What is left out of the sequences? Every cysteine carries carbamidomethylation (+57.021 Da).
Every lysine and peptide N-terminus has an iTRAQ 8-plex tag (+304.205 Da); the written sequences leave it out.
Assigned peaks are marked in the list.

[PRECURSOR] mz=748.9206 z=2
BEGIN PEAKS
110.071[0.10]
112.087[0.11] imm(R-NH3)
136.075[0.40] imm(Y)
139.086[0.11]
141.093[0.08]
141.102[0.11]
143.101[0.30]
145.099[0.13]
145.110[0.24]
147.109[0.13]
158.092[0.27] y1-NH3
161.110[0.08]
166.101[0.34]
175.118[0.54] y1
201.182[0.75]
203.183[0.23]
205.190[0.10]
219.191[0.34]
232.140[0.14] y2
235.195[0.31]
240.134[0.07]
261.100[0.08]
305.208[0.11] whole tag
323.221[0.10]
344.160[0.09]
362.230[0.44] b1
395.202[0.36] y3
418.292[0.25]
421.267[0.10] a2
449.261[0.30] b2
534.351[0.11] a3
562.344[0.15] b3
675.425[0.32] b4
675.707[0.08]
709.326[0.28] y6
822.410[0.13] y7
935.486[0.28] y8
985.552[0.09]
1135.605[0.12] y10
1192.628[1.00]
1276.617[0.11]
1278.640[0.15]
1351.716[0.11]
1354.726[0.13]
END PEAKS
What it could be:
* GSILLGQEYGR | 99%
Mods: only the fixed ones
Molecular formula: C59[13C]7H109N18[15N]O20
Monoisotopic mass: 1495.8301 Da
Share of listed intensity explained: 43%
Bond coverage: 8 of 10
Protein's organism: Ctenopharyngodon idella
Neutral mass: 1495.827 Da

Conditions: Protease: trypsin. For these measurements the instrument was Q Exactive.